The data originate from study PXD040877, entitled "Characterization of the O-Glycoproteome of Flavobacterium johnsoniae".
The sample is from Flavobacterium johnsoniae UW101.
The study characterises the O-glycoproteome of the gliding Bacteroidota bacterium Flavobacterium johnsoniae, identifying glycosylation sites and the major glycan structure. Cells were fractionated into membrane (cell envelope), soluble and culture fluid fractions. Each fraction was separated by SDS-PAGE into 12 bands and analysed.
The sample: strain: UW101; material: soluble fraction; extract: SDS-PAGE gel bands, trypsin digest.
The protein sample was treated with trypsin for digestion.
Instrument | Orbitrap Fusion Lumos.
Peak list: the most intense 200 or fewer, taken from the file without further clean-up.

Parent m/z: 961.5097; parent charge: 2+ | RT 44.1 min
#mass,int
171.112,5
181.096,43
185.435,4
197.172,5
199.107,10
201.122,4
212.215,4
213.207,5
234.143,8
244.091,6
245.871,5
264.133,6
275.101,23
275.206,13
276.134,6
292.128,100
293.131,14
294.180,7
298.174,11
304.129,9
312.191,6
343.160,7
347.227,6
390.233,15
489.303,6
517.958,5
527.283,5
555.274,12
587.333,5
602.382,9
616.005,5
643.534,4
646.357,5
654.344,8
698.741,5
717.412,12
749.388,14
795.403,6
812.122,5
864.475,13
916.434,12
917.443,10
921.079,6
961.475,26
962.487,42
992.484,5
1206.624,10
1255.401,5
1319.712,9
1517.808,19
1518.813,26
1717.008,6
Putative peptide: YQIPTLNEVFDLVDKK
Chance of being right: 0.99
Precursor error: -7.7 ppm; Explained intensity: 61%; Protein: Glycerophosphoryl diester phosphodiesterase (Fjoh_1397, A5FK48); Observed mass: 1921.005 Da
Fragment matches:
  275.206 y2
  390.233 y3
  489.303 y4
  602.382 y5
  717.412 y6
  864.475 y7
  1206.624 y10
  1319.712 y11
  1517.808 y13
  292.128 b2
  275.101 b2-NH3
  264.133 a2
  171.112 int(PT-CO)
  181.096 int(PT-H2O)
  199.107 int(PT)
  244.091 int(NE)
  294.180 int(IPT-H2O)
  312.191 int(IPT)
  343.160 int(NEV)
  555.274 int(PTLNE)
  654.344 int(PTLNEV)
  293.131 b2 isotope
  1518.813 y13 isotope